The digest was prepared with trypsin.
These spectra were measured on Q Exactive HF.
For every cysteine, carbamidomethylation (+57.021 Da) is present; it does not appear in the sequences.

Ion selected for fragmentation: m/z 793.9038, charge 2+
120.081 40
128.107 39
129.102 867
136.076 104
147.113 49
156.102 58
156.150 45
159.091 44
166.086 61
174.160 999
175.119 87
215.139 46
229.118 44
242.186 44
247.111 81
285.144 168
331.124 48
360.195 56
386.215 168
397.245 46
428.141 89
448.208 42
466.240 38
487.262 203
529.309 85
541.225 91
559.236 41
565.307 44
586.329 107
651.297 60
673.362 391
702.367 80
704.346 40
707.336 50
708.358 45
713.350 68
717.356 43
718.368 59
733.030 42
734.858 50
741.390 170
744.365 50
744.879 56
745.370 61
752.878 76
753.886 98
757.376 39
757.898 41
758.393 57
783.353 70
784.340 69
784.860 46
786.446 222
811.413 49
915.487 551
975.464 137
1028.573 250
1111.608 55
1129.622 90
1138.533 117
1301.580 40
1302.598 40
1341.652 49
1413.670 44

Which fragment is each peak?
- y1 +R, 175.119
- y3 +PN, 386.215
- y4 +T, 487.262
- y5 +V, 586.329
- y6 +S, 673.362
- y7 +I, 786.446
- y8 +E, 915.487
- y9 +I, 1028.573
- y10 +T, 1129.622
- b2 +LD, 229.118
- b5 +DNT, 559.236
- y10-18, 1111.608
- y12-17, 1341.652
- b5-18, 541.225
- b7-18, 783.353
- b7-17, 784.340
- int DNT, 331.124

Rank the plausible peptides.
* LDDNTIEISVTPNR, confident, 99%

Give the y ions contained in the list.
y1, y3, y4, y5, y6, y7, y8, y9 and y10.

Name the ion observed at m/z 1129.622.
For m/z 1129.622, the assignment is y10: the last 10 residues (TIEISVTPNR), charge 1+.

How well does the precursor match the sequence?
That is an error of -1.1 ppm, since the calculated m/z is 793.9047.

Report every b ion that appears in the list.
b2 and b5.